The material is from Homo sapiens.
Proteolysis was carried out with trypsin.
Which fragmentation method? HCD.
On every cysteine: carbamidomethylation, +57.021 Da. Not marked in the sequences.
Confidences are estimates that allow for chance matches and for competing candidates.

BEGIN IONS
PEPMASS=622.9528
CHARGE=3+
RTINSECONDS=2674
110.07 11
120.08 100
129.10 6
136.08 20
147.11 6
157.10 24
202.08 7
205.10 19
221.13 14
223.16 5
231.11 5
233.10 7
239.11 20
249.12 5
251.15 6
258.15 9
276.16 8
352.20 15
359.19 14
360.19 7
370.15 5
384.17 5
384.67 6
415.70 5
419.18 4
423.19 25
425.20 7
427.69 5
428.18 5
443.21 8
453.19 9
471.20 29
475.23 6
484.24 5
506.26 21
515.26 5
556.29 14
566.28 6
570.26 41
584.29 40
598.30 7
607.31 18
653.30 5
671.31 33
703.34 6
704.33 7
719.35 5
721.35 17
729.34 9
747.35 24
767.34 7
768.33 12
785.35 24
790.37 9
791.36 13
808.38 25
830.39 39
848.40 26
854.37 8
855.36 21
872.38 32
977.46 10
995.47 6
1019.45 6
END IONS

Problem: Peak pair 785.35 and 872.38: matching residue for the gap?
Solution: It works out to 87.03, which fits serine (S) (residue mass 87.03).

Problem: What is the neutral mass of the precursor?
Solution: 1865.837 Da, from (m/z − 1.00728) × 3.

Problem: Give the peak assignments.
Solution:
147.11,y1
276.16,y2
423.19,y3
570.26,y4
671.31,y5
785.35,y6
872.38,y7
1019.45,y8
233.10,b2
471.20,b4
584.29,b5
747.35,b6
848.40,b7
995.47,b8
129.10,y1-H2O
258.15,y2-H2O
359.19,y3-CH4SO
506.26,y4-CH4SO
607.31,y5-CH4SO
653.30,y5-H2O
721.35,y6-CH4SO
767.34,y6-H2O
768.33,y6-NH3
384.17,y6-H2O++
384.67,y6-NH3++
808.38,y7-CH4SO
854.37,y7-H2O
855.36,y7-NH3
427.69,y7-H2O++
428.18,y7-NH3++
453.19,b4-H2O
566.28,b5-H2O
729.34,b6-H2O
830.39,b7-H2O
415.70,b7-H2O++
977.46,b8-H2O
205.10,a2
443.21,a4
556.29,a5
719.35,a6
202.08,int. SN
221.13,int. TF-CO
223.16,int. HI-CO
231.11,int. TF-H2O
239.11,int. TH
249.12,int. TF
251.15,int. HI
352.20,int. THI
370.15,int. MTH
515.26,int. THIY
110.07,H immonium
120.08,F immonium
136.08,Y immonium

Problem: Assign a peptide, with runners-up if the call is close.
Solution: TMTHIYTFSNTFM(ox)EK
P(correct): 98%

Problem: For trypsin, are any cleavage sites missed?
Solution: Zero missed sites.